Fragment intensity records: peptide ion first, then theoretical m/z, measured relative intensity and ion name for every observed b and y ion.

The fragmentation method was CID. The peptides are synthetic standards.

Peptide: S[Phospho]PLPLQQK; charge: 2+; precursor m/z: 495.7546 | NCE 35
• [265.0584]=4 [b2]
• [275.1714]=4 [y2]
• [307.1870]=7 [y5++]
• [363.7291]=23 [y6++]
• [378.1425]=51 [b3]
• [403.2299]=5 [y3]
• [412.2554]=3 [y7++]
• [475.1952]=2 [b4]
• [516.3140]=2 [y4]
• [588.2793]=4 [b5]
• [613.3668]=100 [y5]
• [716.3379]=3 [b6]
• [726.4509]=6 [y6]
• [844.3964]=4 [b7]

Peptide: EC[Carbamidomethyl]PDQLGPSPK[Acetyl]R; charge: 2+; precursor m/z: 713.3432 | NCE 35
• [290.0805]=11 [b2]
• [342.1954]=4 [y6++]
• [345.2245]=3 [y2]
• [387.1333]=3 [b3]
• [398.7374]=2 [y7++]
• [442.2773]=33 [y3]
• [462.7667]=2 [y8++]
• [502.1602]=3 [b4]
• [520.2802]=2 [y9++]
• [529.3093]=6 [y4]
• [568.8066]=53 [y10++]
• [626.3621]=44 [y5]
• [630.2188]=7 [b5]
• [648.8219]=25 [y11++]
• [683.3835]=100 [y6]
• [743.3029]=16 [b6]
• [796.4676]=24 [y7]
• [800.3243]=6 [b7]
• [897.3771]=1 [b8]
• [924.5261]=8 [y8]
• [984.4091]=5 [b9]
• [1039.5531]=2 [y9]
• [1081.4619]=1 [b10]
• [1136.6058]=31 [y10]
• [1251.5674]=5 [b11]
• [1296.6365]=2 [y11]

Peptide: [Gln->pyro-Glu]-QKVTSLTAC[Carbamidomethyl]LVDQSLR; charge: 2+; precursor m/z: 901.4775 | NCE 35
• [288.2030]=1 [y2]
• [339.2027]=6 [b3]
• [375.2350]=6 [y3]
• [406.7292]=1 [b8++]
• [440.2504]=8 [b4]
• [486.7446]=6 [b9++]
• [503.2936]=44 [y4]
• [527.2824]=3 [b5]
• [618.3206]=39 [y5]
• [640.3665]=9 [b6]
• [714.3636]=2 [b13++]
• [717.3890]=27 [y6]
• [732.3798]=1 [y13++]
• [741.4141]=4 [b7]
• [812.4512]=7 [b8]
• [830.4730]=26 [y7]
• [972.4819]=5 [b9]
• [990.5037]=60 [y8]
• [1061.5408]=66 [y9]
• [1085.5659]=5 [b10]
• [1162.5885]=100 [y10]
• [1184.6344]=9 [b11]
• [1275.6726]=23 [y11]
• [1299.6613]=34 [b12]
• [1362.7046]=22 [y12]
• [1427.7198]=4 [b13]
• [1463.7522]=16 [y13]
• [1562.8207]=3 [y14]
• [1627.8359]=2 [b15]

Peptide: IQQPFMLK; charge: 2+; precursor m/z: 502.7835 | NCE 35
• [147.1128]=2 [y1]
• [242.1499]=44 [b2]
• [260.1969]=5 [y2]
• [318.1829]=2 [y5++]
• [370.2085]=17 [b3]
• [391.2374]=12 [y3]
• [446.2415]=29 [y7++]
• [467.2613]=5 [b4]
• [538.3058]=3 [y4]
• [614.3297]=7 [b5]
• [635.3585]=41 [y5]
• [745.3702]=10 [b6]
• [763.4171]=100 [y6]
• [858.4542]=4 [b7]
• [891.4757]=4 [y7]

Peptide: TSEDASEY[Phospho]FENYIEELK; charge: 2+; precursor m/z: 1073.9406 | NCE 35
• [389.2395]=8 [y3]
• [433.1565]=6 [b4]
• [504.1936]=8 [b5]
• [518.2820]=28 [y4]
• [519.2611]=5 [y8++]
• [591.2256]=4 [b6]
• [631.3661]=42 [y5]
• [714.3102]=2 [y10++]
• [720.2682]=9 [b7]
• [778.8315]=3 [y11++]
• [794.4294]=41 [y6]
• [822.3475]=5 [y12++]
• [857.8660]=6 [y13++]
• [908.4724]=66 [y7]
• [915.3795]=8 [y14++]
• [963.2979]=20 [b8]
• [979.9008]=20 [y15++]
• [1023.4168]=13 [y16++]
• [1037.5150]=51 [y8]
• [1110.3663]=11 [b9]
• [1184.5834]=86 [y9]
• [1239.4089]=21 [b10]
• [1353.4519]=17 [b11]
• [1427.6130]=100 [y10]
• [1516.5151]=27 [b12]
• [1556.6556]=27 [y11]
• [1629.5992]=24 [b13]
• [1643.6876]=84 [y12]
• [1714.7247]=19 [y13]
• [1758.6418]=10 [b14]
• [1829.7517]=8 [y14]
• [1887.6844]=7 [b15]

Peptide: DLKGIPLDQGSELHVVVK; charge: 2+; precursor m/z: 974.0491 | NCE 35
• [345.2496]=2 [y3]
• [357.2133]=2 [b3]
• [414.2347]=7 [b4]
• [444.3181]=2 [y4]
• [527.3188]=26 [b5]
• [581.3770]=3 [y5]
• [624.3715]=2 [b6]
• [694.4610]=4 [y6]
• [710.8934]=7 [y13++]
• [737.4556]=6 [b7]
• [752.3937]=3 [b14++]
• [767.4354]=1 [y14++]
• [795.9461]=6 [y15++]
• [801.9279]=7 [b15++]
• [851.4622]=19 [b16++]
• [852.4825]=20 [b8]
• [859.9936]=15 [y16++]
• [900.9963]=25 [b17++]
• [910.5356]=9 [y8]
• [916.5356]=29 [y17++]
• [1095.6157]=18 [y10]
• [1210.6426]=5 [y11]
• [1253.6372]=3 [b12]
• [1323.7267]=2 [y12]
• [1366.7213]=3 [b13]
• [1420.7794]=100 [y13]
• [1503.7802]=3 [b14]
• [1533.8635]=2 [y14]
• [1590.8850]=8 [y15]
• [1602.8486]=6 [b15]
• [1701.9170]=1 [b16]

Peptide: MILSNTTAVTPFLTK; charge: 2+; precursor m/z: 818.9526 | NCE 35
• [245.1318]=4 [b2]
• [358.2159]=4 [b3]
• [361.2445]=2 [y3]
• [403.2445]=4 [y7++]
• [445.2479]=4 [b4]
• [489.2870]=1 [y9++]
• [508.3130]=1 [y4]
• [539.8108]=1 [y10++]
• [559.2908]=8 [b5]
• [596.8323]=4 [y11++]
• [605.3657]=49 [y5]
• [640.3483]=2 [y12++]
• [660.3385]=10 [b6]
• [696.8903]=20 [y13++]
• [706.4134]=100 [y6]
• [753.4323]=7 [y14++]
• [761.3862]=10 [b7]
• [805.4818]=44 [y7]
• [832.4233]=6 [b8]
• [876.5189]=36 [y8]
• [931.4918]=30 [b9]
• [977.5666]=34 [y9]
• [1032.5394]=15 [b10]
• [1078.6143]=19 [y10]
• [1129.5922]=1 [b11]
• [1192.6572]=15 [y11]
• [1276.6606]=4 [b12]
• [1279.6892]=26 [y12]
• [1389.7446]=4 [b13]
• [1392.7733]=12 [y13]
• [1490.7924]=3 [b14]